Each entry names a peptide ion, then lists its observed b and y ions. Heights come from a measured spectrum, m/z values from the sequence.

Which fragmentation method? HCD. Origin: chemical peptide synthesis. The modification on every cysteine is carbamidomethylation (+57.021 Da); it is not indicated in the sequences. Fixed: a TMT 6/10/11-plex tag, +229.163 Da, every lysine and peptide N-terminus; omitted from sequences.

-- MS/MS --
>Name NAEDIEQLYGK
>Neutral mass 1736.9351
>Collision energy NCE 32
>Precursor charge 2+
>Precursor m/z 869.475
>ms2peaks
344.21 = 31 [b1] / 376.28 = 22 [y1] / 415.25 = 20 [b2] / 433.30 = 56 [y2] / 544.29 = 26 [b3] /
596.36 = 56 [y3] / 659.32 = 100 [b4] / 709.44 = 26 [y4] / 772.40 = 27 [b5] / 837.50 = 28 [y5] /
901.45 = 39 [b6] / 966.55 = 28 [y6] / 1029.51 = 40 [b7] / 1079.63 = 39 [y7] / 1142.59 = 32 [b8] /
1194.66 = 17 [y8] / 1305.65 = 17 [b9] / 1323.70 = 10 [y9] / 1362.67 = 5 [b10] / 1394.74 = 14 [y10]

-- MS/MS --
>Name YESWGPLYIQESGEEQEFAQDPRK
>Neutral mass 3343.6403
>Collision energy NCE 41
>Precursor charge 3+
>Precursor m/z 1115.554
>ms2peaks
266.69 = 1 [y2^2] / 315.22 = 63 [y3^2] / 376.28 = 30 [y1] / 393.23 = 14 [b1] / 522.28 = 23 [b2] /
532.38 = 1 [y2] / 545.81 = 2 [y7^2] / 609.31 = 24 [b3] / 629.43 = 100 [y3] / 795.39 = 12 [b4] /
852.41 = 34 [b5] / 949.46 = 3 [b6] / 1062.55 = 16 [b7] / 1090.62 = 2 [y7] / 1198.60 = 2 [y18^2] /
1225.61 = 6 [b8] / 1338.69 = 2 [b9]

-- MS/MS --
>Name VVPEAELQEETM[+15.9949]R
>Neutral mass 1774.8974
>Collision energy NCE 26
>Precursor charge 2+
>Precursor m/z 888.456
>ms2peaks
175.12 = 7 [y1] / 329.24 = 47 [b1] / 423.20 = 6 [y3] / 428.31 = 100 [b2] / 552.24 = 5 [y4] /
654.40 = 8 [b4] / 674.81 = 3 [y11^2] / 681.29 = 2 [y5] / 724.34 = 3 [y12^2] / 725.44 = 3 [b5] /
809.35 = 1 [y6] / 854.48 = 10 [b6] / 922.43 = 5 [y7] / 967.57 = 5 [b7] / 1051.47 = 1 [y8] /
1095.62 = 4 [b8] / 1122.51 = 4 [y9] / 1224.67 = 6 [b9] / 1251.55 = 1 [y10] / 1348.60 = 39 [y11] /
1353.71 = 6 [b10] / 1447.67 = 10 [y12] / 1454.76 = 2 [b11] / 1601.79 = 1 [b12]

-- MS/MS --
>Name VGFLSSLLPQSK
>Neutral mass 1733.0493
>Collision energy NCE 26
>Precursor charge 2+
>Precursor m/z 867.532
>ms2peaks
329.24 = 19 [b1] / 376.28 = 8 [y1] / 386.26 = 5 [b2] / 463.31 = 8 [y2] / 533.33 = 14 [b3] /
591.37 = 2 [y3] / 646.41 = 19 [b4] / 688.42 = 100 [y4] / 733.44 = 11 [b5] / 801.50 = 24 [y5] /
820.48 = 10 [b6] / 914.59 = 7 [y6] / 933.56 = 25 [b7] / 1001.62 = 11 [y7] / 1046.64 = 75 [b8] /
1088.65 = 19 [y8] / 1201.74 = 8 [y9] / 1271.76 = 4 [b10] / 1348.80 = 3 [y10] / 1358.79 = 3 [b11] /
1405.83 = 12 [y11]

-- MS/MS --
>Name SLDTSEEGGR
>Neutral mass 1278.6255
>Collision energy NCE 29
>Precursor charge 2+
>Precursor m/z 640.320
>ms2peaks
175.12 = 7 [y1] / 289.16 = 48 [y3] / 317.20 = 7 [b1] / 418.20 = 31 [y4] / 430.29 = 5 [b2] /
545.31 = 91 [b3] / 646.36 = 6 [b4] / 735.33 = 100 [y7] / 850.35 = 6 [y8] / 862.44 = 37 [b6] /
963.44 = 6 [y9] / 991.48 = 43 [b7] / 1105.52 = 14 [b9]

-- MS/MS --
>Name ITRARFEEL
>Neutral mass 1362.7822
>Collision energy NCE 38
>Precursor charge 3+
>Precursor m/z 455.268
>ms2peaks
132.10 = 100 [y1] / 300.71 = 47 [b3^2] / 336.22 = 8 [b4^2] / 343.25 = 61 [b1] / 414.27 = 19 [b5^2] /
444.30 = 25 [b2] / 487.81 = 14 [b6^2] / 511.27 = 28 [y8^2] / 552.33 = 17 [b7^2] / 616.85 = 6 [b8^2] /
671.44 = 8 [b4] / 693.36 = 6 [y5] / 764.39 = 25 [y6]

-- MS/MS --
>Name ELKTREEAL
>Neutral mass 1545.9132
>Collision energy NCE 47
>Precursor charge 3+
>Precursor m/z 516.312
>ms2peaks
132.10 = 63 [y1] / 203.14 = 21 [y2] / 359.21 = 79 [b1] / 415.28 = 100 [b3^2] / 465.80 = 42 [b4^2] /
472.30 = 29 [b2] / 538.32 = 21 [y7^2] / 543.86 = 4 [b5^2] / 617.33 = 16 [y5] / 718.37 = 13 [y6]

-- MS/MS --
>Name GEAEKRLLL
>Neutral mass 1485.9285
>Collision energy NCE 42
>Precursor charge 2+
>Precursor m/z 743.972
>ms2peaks
245.19 = 6 [y2] / 287.19 = 44 [b1] / 416.23 = 98 [b2] / 436.32 = 57 [y5^2] / 487.27 = 60 [b3] /
500.84 = 3 [y6^2] / 514.37 = 33 [y4] / 536.36 = 29 [y7^2] / 565.34 = 100 [b6^2] / 600.88 = 21 [y8^2] /
616.31 = 91 [b4] / 621.88 = 35 [b7^2] / 678.42 = 31 [b8^2] / 871.63 = 76 [y5] / 973.57 = 13 [b5] /
1000.67 = 10 [y6] / 1071.71 = 37 [y7]

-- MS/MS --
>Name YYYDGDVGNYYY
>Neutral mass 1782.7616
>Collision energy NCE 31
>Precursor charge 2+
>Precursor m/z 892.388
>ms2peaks
182.08 = 2 [y1] / 345.14 = 12 [y2] / 393.23 = 7 [b1] / 556.30 = 12 [b2] / 719.36 = 11 [b3] /
834.39 = 23 [b4] / 891.41 = 8 [b5] / 1006.44 = 100 [b6] / 1105.50 = 21 [b7] / 1162.53 = 21 [b8] /
1276.57 = 53 [b9] / 1439.63 = 13 [b10]

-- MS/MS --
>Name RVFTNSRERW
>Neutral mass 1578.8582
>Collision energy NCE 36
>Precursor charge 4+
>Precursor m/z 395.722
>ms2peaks
193.64 = 85 [b1^2] / 205.10 = 26 [y1] / 243.17 = 22 [b2^2] / 316.71 = 41 [b3^2] / 361.20 = 56 [y2] /
364.22 = 37 [b7^3] / 367.23 = 41 [b4^2] / 407.23 = 22 [b8^3] / 459.26 = 26 [b9^3] / 467.77 = 74 [b6^2] /
474.74 = 100 [y7^2] / 490.24 = 93 [y3] / 548.27 = 78 [y8^2] / 597.80 = 33 [y9^2] / 610.34 = 22 [b8^2]

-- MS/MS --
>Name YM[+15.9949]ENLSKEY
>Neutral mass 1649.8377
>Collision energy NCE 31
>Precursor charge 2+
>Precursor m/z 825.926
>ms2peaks
393.23 = 80 [b1] / 668.38 = 60 [y3] / 669.31 = 20 [b3] / 670.87 = 60 [b7^2] / 735.39 = 80 [b8^2] /
755.41 = 100 [y4] / 783.35 = 40 [b4] / 868.50 = 40 [y5] / 896.44 = 20 [b5] / 982.54 = 80 [y6] /
1111.58 = 60 [y7] / 1258.62 = 20 [y8]